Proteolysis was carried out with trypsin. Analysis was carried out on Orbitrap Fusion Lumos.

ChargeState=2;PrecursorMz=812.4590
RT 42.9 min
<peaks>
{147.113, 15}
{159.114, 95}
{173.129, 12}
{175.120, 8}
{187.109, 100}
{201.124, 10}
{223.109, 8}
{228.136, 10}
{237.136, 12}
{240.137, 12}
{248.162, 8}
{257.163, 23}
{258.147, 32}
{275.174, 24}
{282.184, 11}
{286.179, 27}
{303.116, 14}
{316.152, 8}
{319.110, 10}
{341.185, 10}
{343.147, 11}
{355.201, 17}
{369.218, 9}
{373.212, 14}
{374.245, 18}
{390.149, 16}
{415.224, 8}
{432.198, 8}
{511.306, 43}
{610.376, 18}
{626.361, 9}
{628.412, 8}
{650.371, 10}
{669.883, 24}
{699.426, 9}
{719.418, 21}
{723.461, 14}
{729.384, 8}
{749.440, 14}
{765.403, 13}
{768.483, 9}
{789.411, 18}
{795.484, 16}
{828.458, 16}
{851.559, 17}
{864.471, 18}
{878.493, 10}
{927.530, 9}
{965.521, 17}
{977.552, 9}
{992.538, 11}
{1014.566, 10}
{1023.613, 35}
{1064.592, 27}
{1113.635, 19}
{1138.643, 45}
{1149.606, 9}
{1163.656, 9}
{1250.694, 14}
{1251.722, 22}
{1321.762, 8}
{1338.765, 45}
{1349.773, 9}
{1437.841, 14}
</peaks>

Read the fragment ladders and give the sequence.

Given a precursor m/z of 812.4590 and a charge of 2+, the neutral mass equals 1622.903 Da.

Here is the y series, read from the C-terminus and starting from water plus a proton (19.018):
y1 147.113: +128.095 = K
y2 275.174: +128.061 = Q
y3 374.245: +99.071 = V
y4 511.306: +137.061 = H
y5 610.376: +99.070 = V
y6 723.461: +113.085 = L/I
y7 851.559: +128.098 = K
y9 1023.613: +172.054 = a gap consistent with D + G
y10 1138.643: +115.030 = D
y11 1251.722: +113.079 = L/I
y12 1338.765: +87.043 = S
y13 1437.841: +99.076 = V
From: last y ion; to: whole peptide (MH+); difference: 186.07 = a gap consistent with W, or A + D, or E + G

b fragments, read from the N-terminus, starting with one proton (1.007):
b2 187.109: +186.102 = a gap consistent with S + V
b3 286.179: +99.070 = V
b4 373.212: +87.033 = S
b? 1014.566: +641.354 = an unread stretch
b? 1113.635: +99.069 = V
b? 1250.694: +137.059 = H
b? 1349.773: +99.079 = V
Last b ion to whole peptide (MH+, less water): 256.13 = perhaps Q + Q

Partial sequence: <186.102>VSLD<172.054>KLVHVQK. Leu and Ile weigh the same, so both are written L.

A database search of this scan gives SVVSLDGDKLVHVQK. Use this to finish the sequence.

SV weighs 186.100, for the gap of 186.102.
GD weighs 172.048, for the gap of 172.054.
Total: 1622.899 Da calculated, 1622.903 Da from the precursor.

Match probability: 0.99
Peaks accounted for: y1 at 147.113 | y2 at 275.174 | y3 at 374.245 | y4 at 511.306 | y5 at 610.376 | y6 at 723.461 | y7 at 851.559 | y9 at 1023.613 | y10 at 1138.643 | y11 at 1251.722 | y11²⁺ at 626.361 | y12 at 1338.765 | y12²⁺ at 669.883 | y13 at 1437.841 | y13²⁺ at 719.418 | b2 at 187.109 | b3 at 286.179 | b4 at 373.212 | b10 at 1014.566 | b11 at 1113.635 | b12 at 1250.694 | b13 at 1349.773 | y2-H2O at 257.163 | y2-NH3 at 258.147 | b4-H2O at 355.201 | a2 at 159.114 | a13 at 1321.762 | internal SL-CO at 173.129 | internal SL at 201.124 | internal VQ at 228.136 | internal VH at 237.136 | internal SLD at 316.152 | internal VSLD at 415.224